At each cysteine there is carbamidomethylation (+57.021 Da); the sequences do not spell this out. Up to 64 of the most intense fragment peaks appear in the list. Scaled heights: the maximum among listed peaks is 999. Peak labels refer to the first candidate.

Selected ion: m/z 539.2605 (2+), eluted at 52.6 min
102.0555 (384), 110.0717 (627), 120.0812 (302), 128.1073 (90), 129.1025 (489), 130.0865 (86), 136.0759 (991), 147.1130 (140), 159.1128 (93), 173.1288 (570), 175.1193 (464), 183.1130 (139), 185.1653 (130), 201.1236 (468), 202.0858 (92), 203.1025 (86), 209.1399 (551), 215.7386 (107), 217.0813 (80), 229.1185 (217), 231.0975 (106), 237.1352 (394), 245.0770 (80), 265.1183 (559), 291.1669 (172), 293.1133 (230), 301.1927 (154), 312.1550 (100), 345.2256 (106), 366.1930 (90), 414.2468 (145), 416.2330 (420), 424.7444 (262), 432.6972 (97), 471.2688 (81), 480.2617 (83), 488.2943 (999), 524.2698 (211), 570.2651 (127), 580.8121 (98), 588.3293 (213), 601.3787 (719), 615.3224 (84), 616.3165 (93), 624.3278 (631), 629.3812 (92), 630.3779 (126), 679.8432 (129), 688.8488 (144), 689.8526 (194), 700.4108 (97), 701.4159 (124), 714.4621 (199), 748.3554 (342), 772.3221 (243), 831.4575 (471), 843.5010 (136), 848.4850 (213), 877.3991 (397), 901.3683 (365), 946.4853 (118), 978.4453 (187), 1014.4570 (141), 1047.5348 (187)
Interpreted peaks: 102.0555 is Imm-E; 173.1288 is a2; 175.1193 is y1; 183.1130 is b2-H2O; 201.1236 is b2; 312.1550 is b3-H2O; 345.2256 is y3; 588.3293 is y5; 748.3554 is y6; 877.3991 is y7; 978.4453 is y8
Possible sequences:
* VTECGWAVR (confidence 0.99)
Molecular formula: C46H72N14O14S
Calculated mass: 1076.5073 Da
Error: -0.8 ppm
Backbone bonds with an ion: 6 of 8
Order not fixed by the main ion series: G5-W6, A7-V8

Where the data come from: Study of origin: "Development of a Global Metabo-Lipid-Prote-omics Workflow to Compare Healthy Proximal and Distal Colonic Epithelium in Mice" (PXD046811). Source organism: Mus musculus. Conditions of this sample: genotype: wild type; health: healthy. The protease here was trypsin. The fragmentation method was HCD, and the measurements were made on Q Exactive HF-X.